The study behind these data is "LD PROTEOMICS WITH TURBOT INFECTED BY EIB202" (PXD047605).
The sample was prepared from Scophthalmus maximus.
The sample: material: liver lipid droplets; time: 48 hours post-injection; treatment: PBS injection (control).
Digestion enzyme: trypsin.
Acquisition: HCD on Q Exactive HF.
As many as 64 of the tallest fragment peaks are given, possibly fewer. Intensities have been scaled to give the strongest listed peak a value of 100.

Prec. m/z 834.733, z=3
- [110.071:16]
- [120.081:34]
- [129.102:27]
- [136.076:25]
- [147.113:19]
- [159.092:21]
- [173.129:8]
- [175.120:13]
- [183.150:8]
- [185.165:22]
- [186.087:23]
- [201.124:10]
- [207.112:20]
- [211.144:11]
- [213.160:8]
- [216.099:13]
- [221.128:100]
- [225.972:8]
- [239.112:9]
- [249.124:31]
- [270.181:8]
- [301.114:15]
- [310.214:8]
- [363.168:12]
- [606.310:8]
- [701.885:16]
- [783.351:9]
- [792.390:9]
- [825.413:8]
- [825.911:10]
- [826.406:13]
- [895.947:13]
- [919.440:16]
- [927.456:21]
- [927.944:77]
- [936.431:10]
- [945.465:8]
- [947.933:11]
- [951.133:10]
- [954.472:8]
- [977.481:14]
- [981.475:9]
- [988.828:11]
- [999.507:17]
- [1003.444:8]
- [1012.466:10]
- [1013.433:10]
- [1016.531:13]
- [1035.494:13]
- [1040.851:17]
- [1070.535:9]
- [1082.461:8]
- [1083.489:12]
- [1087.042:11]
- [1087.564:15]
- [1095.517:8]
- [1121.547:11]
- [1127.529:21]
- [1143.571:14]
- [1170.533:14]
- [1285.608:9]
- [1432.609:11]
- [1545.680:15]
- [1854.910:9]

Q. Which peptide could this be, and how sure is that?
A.
* TFNADVPLVLM[+15.9949]N[+0.9840]SFNTDDDTKK (confidence 98%)

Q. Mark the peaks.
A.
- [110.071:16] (?)
- [120.081:34] (imm. F)
- [129.102:27] (y1-H2O)
- [136.076:25] (?)
- [147.113:19] (y1)
- [159.092:21] (?)
- [173.129:8] (?)
- [175.120:13] (?)
- [183.150:8] (internal PL-CO)
- [185.165:22] (internal LV-CO)
- [186.087:23] (internal NA)
- [201.124:10] (?)
- [207.112:20] (?)
- [211.144:11] (internal PL)
- [213.160:8] (internal LV)
- [216.099:13] (internal NT)
- [221.128:100] (a2)
- [225.972:8] (?)
- [239.112:9] (?)
- [249.124:31] (b2)
- [270.181:8] (?)
- [301.114:15] (internal NAD)
- [310.214:8] (internal VPL)
- [363.168:12] (b3)
- [606.310:8] (y5)
- [701.885:16] (?)
- [783.351:9] (?)
- [792.390:9] (?)
- [825.413:8] (?)
- [825.911:10] (?)
- [826.406:13] (?)
- [895.947:13] (y16-CH4SO++)
- [919.440:16] (y16-NH3++)
- [927.456:21] (?)
- [927.944:77] (y16++)
- [936.431:10] (y8)
- [945.465:8] (?)
- [947.933:11] (?)
- [951.133:10] (?)
- [954.472:8] (?)
- [977.481:14] (y17++)
- [981.475:9] (?)
- [988.828:11] (?)
- [999.507:17] (?)
- [1003.444:8] (?)
- [1012.466:10] (?)
- [1013.433:10] (?)
- [1016.531:13] (?)
- [1035.494:13] (?)
- [1040.851:17] (?)
- [1070.535:9] (?)
- [1082.461:8] (?)
- [1083.489:12] (y9)
- [1087.042:11] (?)
- [1087.564:15] (?)
- [1095.517:8] (?)
- [1121.547:11] (?)
- [1127.529:21] (y20++)
- [1143.571:14] (?)
- [1170.533:14] (y10)
- [1285.608:9] (?)
- [1432.609:11] (y12)
- [1545.680:15] (y13)
- [1854.910:9] (y16)

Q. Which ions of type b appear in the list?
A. b2 and b3.